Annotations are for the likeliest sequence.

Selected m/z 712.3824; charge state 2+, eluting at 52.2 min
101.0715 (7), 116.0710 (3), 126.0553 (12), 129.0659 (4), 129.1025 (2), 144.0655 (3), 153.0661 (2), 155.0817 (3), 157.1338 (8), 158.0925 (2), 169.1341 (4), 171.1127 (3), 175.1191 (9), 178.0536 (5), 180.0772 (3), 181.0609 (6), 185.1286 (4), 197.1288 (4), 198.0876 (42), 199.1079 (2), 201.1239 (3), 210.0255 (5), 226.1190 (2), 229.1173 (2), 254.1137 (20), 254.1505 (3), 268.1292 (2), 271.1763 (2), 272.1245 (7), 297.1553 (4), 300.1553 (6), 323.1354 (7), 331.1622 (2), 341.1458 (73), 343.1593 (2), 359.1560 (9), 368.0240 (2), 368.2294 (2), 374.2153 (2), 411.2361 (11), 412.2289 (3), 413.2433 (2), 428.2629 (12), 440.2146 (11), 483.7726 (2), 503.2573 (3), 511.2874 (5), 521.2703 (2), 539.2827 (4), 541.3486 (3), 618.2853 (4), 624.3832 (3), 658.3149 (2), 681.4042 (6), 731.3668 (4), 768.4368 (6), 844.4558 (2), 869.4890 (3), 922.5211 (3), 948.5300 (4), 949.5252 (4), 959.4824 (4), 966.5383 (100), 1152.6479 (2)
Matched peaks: 175.1191 [y1], 428.2629 [y4], 624.3832 [y6], 681.4042 [y7], 768.4368 [y8], 869.4890 [y9], 966.5383 [y10], 483.7726 [y10++], 1152.6479 [y12], 144.0655 [b1], 272.1245 [b2], 359.1560 [b3], 158.0925 [y1-NH3], 411.2361 [y4-NH3], 948.5300 [y10-H2O], 254.1137 [b2-H2O], 341.1458 [b3-H2O], 440.2146 [b4-H2O], 116.0710 [a1], 331.1622 [a3], 155.0817 [int(GP)], 169.1341 [int(VP-CO)], 171.1127 [int(PT-CO)], 197.1288 [int(VP)], 199.1079 [int(PT)], 254.1505 [int(GPV)], 343.1593 [int(PTSG)], 539.2827 [int(PTSGPV)], 101.0715 [immonium Q], 949.5252 [y10-H2O M+1]
Proposed sequence: (+42.01)-TQSVPTSGPVPGVR (prob. 0.99)
Mods: acetylation on the N-terminus | Formula: C61H102N18O21 | Calculated monoisotopic mass: 1422.7467 Da | Error: +2.5 ppm | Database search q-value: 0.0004 | Measured neutral mass: 1422.750 Da | Order not fixed by the main ion series: P9-V10, P11-V13

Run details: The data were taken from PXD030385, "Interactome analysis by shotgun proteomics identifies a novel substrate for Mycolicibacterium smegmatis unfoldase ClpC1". The biological source of the sample is Mycolicibacterium smegmatis MC2 155. Anti-FLAG co-IP, SDS-PAGE, in-gel DTT/iodoacetamide and trypsin digestion, C18 desalting; Ultimate 3000 nano-LC, 150-min gradient, Q Exactive Orbitrap, data-dependent top10 HCD. Conditions of this sample: strain: MC2155; treatment: anti-FLAG co-immunoprecipitation. The sample was digested using trypsin. MS instrument: Q Exactive.